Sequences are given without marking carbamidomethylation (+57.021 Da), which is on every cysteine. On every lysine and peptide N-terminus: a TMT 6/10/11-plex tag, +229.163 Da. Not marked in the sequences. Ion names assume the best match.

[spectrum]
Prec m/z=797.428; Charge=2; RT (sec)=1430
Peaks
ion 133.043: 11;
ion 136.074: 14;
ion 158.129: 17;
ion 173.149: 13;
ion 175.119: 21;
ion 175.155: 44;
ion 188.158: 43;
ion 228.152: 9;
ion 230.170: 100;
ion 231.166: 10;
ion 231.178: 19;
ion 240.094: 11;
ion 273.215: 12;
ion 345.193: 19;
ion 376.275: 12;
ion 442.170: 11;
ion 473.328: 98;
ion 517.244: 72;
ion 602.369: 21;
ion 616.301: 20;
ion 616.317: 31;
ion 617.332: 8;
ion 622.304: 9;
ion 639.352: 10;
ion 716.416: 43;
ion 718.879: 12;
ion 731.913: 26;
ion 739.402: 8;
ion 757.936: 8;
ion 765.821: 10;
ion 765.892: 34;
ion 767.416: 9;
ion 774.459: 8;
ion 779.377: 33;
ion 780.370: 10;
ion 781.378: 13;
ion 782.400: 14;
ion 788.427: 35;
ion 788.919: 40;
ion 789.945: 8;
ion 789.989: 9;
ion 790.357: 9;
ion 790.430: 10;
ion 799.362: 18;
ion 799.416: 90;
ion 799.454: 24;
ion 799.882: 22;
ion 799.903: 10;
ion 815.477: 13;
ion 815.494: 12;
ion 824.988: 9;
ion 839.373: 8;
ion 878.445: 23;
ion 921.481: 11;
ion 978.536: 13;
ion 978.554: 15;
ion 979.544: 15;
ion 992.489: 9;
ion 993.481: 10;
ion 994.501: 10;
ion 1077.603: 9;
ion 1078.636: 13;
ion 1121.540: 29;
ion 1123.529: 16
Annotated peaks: [(136.074, "immonium Y"), (230.170, "whole tag"), (345.193, "b1"), (376.275, "y1"), (473.328, "y2"), (517.244, "b3"), (602.369, "y3"), (616.317, "b4"), (716.416, "y4"), (779.377, "b5"), (788.427, "precursor-18^2"), (788.919, "precursor-17^2"), (815.477, "y5"), (878.445, "b6"), (978.554, "y6"), (992.489, "b7"), (1077.603, "y7"), (1121.540, "b8")]
First choice: DGDVYVNEPK (very high, 99%)
Modifications: only the fixed ones | Calculated mass: 1592.8452 Da | Matched intensity: 46% | Backbone bonds with an ion: 8 of 9 | Stretches of unproven order: G2-D3

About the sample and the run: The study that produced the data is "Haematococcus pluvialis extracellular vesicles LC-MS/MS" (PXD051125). Recorded for this sample: organism: Haematococcus pluvialis; material: extracellular vesicles from culture medium; treatment: high light (350 µmol/m2/s) and sodium acetate (45 mM) stress; extract: exosome protein extraction kit, tryptic peptides; method: TMT labelling, HPLC fractionation, LC-MS/MS. Proteins were cut into peptides with trypsin.